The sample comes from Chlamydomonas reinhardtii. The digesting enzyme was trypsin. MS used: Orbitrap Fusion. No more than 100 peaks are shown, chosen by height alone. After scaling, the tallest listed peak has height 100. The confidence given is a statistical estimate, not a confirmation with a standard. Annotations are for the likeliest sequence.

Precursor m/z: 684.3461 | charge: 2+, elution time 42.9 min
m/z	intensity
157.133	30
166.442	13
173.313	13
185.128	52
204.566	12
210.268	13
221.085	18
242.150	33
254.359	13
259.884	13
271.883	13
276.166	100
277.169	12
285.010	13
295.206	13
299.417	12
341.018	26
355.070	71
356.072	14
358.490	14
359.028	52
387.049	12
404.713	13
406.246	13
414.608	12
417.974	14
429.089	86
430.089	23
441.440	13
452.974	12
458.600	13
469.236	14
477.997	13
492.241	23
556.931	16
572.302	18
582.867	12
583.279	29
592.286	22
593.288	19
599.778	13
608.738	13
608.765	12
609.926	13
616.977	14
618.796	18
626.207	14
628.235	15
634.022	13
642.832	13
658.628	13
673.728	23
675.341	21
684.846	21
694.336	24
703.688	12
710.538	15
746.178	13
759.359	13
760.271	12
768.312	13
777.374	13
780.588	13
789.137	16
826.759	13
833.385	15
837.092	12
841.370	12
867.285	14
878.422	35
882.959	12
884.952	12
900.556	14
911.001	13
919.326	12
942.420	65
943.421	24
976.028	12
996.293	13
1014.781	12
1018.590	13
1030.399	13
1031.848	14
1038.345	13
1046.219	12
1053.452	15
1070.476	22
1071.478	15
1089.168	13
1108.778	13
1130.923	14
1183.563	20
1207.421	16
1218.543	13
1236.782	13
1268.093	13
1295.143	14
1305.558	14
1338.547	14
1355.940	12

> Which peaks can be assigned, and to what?
276.166 = y2, 492.241 = y4, 694.336 = y6, 841.370 = y7, 942.420 = y8, 1070.476 = y9, 1183.563 = y10, 592.286 = y10^2, 185.128 = b2, 777.374 = y7-CH4SO, 878.422 = y8-CH4SO, 1053.452 = y9-NH3, 583.279 = y10-H2O^2, 618.796 = y11-H2O^2, 157.133 = a2, 675.341 = precursor-H2O^2, 277.169 = y2 13C, 943.421 = y8 13C, 1071.478 = y9 13C

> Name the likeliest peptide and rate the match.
{"IALQTM(+15.99)TTTDTR": "confident"}

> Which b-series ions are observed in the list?
b2.

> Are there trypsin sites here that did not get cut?
It has none.

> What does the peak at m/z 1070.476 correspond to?
Identity of m/z 1070.476: y9 - the last 9 residues (QTMTTTDTR), charge 1+.

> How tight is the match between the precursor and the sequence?
We calculate m/z 684.3454, so the error is +1.0 ppm.